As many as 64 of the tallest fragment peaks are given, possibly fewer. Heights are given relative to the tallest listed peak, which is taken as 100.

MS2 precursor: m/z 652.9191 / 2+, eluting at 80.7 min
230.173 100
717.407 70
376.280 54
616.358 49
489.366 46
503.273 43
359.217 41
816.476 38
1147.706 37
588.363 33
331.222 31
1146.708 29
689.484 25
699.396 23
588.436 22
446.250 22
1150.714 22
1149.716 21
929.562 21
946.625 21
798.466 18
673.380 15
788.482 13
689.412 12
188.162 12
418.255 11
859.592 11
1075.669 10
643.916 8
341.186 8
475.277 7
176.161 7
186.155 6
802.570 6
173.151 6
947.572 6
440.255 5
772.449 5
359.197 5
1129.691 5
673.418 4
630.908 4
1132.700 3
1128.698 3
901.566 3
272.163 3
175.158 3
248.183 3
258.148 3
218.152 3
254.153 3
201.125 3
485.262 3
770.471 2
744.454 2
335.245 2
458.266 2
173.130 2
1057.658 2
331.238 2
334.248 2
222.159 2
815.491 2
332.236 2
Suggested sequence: [TMT6plex]-ESGLTVLK[TMT6plex], 0.99
Formula: C53[13C]8H107N11[15N]2O17; Monoisotopic mass: 1303.8117 Da; Mass error: +9.2 ppm; Explained intensity: 76%; Backbone bonds with an ion: 7 of 7; From protein: Flavin reductase like domain-containing protein (Dhaf_2545, B8FV63); Organism: Desulfitobacterium hafniense
Explained peaks: {"173.13": "internal TV-CO", "201.13": "internal TV", "230.17": "tag ion", "254.15": "internal GLT-H2O", "258.15": "internal SGL", "272.16": "internal GLT", "331.22": "a1", "359.20": "internal SGLT", "359.22": "b1", "376.28": "y1", "418.26": "a2", "446.25": "b2", "475.28": "a3", "485.26": "b3-H2O", "489.37": "y2", "503.27": "b3", "588.36": "a4", "588.44": "y3", "616.36": "b4", "643.92": "prec-H2O++", "689.41": "a5", "689.48": "y4", "699.40": "b5-H2O", "717.41": "b5", "788.48": "a6", "798.47": "b6-H2O", "802.57": "y5", "816.48": "b6", "859.59": "y6", "901.57": "a7", "929.56": "b7", "946.63": "y7"}

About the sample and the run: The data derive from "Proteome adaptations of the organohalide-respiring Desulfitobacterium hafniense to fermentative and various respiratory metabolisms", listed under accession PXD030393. The sample derives from Desulfitobacterium hafniense DCB-2. Conditions of this sample: strain: DCB-2; material: cells; extract: OFF-Gel peptide fraction; fraction: 07. Digested with trypsin. Spectra were recorded on Orbitrap Fusion Lumos using HCD fragmentation.